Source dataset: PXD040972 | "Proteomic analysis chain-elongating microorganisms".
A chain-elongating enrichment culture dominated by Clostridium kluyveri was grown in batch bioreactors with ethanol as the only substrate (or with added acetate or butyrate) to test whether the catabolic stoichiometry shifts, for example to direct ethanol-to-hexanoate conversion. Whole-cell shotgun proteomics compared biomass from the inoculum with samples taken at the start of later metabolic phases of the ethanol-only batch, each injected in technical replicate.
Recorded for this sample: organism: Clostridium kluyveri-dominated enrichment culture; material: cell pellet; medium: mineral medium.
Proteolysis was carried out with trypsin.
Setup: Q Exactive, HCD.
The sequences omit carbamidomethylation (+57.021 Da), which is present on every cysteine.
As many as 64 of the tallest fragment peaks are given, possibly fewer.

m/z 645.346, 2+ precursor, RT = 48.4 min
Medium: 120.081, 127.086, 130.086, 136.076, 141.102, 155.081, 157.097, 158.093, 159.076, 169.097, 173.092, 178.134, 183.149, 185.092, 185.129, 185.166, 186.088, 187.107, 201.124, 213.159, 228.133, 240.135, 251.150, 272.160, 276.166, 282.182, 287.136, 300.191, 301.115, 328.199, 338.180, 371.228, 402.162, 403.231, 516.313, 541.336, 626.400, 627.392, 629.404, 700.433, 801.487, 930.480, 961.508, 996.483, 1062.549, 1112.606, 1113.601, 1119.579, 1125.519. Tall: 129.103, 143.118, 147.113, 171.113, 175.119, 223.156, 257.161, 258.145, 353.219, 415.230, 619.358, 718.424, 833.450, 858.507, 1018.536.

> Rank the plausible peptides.
IGGGM(ox)GTALIVER
Match probability: 0.99

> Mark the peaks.
y1 175.119
b2 171.113
a2 143.118
y8 858.507
y1-NH3 158.093
y3 403.231
y11 1119.579
y6 700.433
y5 629.404
y4 516.313
y2-NH3 287.136
y10 1062.549
y12-CH4SO iso1 1113.601
y12-CH4SO 1112.606
b3 228.133
y7 801.487

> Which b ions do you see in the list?
b2 and b3.

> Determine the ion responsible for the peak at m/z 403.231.
Assignment for m/z 403.231: y3, i.e. the last 3 residues (VER), charge 1+.